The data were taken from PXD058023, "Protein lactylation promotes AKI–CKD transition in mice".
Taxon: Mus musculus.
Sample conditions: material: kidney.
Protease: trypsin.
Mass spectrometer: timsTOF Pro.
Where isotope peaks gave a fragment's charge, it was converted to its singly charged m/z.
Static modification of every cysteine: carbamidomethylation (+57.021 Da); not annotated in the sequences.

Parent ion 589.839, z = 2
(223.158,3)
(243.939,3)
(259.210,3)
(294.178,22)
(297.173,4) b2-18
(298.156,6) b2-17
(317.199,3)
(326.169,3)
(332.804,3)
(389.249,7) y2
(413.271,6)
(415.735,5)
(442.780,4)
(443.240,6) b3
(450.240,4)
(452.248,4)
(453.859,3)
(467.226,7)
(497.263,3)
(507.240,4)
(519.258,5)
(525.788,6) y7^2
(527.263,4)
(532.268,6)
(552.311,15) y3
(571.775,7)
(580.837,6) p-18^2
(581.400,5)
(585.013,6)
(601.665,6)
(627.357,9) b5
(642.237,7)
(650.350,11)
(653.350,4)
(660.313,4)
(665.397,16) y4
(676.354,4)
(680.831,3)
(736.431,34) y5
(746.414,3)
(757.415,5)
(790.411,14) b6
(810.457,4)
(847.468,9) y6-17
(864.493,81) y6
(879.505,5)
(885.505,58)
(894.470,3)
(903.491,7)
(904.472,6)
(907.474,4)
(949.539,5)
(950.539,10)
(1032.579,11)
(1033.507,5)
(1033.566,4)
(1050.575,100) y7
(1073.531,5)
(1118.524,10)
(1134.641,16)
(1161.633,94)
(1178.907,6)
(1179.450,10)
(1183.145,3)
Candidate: KWQAIYK(+86.04)R
ID confidence: 90%
Not ruled out: nothing close
Mods: hydroxyisobutyrylation on K7 | Intensity explained: 42% | Cleavages seen: 6 of 7 | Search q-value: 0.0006 | Organism: Mus musculus | Residues whose order the peaks leave open: K7-R8